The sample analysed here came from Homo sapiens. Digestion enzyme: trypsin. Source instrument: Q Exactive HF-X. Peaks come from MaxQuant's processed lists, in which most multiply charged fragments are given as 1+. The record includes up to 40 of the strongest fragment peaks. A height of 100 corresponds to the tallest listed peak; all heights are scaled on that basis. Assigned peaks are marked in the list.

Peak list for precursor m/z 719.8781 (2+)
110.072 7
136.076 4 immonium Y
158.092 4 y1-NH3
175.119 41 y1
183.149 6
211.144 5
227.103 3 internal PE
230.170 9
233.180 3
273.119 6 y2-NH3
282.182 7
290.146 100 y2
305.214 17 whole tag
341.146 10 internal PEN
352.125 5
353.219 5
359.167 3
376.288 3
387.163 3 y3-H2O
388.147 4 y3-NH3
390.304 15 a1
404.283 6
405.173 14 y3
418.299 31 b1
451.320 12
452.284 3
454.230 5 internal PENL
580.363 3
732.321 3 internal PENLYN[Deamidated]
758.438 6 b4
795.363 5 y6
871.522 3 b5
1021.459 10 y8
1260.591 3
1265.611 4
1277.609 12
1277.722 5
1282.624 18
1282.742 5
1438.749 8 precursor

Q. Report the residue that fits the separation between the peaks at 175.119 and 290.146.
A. The spacing of 115.027 matches aspartate (D), whose residue mass is 115.027.

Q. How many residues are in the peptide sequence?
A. Residues: 9.

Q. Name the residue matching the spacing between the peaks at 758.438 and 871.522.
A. That is a gap of 113.084, so it matches leucine or isoleucine (L/I) (residue mass 113.084).

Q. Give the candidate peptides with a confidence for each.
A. [TMTpro]-LPENLYN[Deamidated]DR, 0.99

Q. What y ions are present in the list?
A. y1, y2, y3, y6 and y8.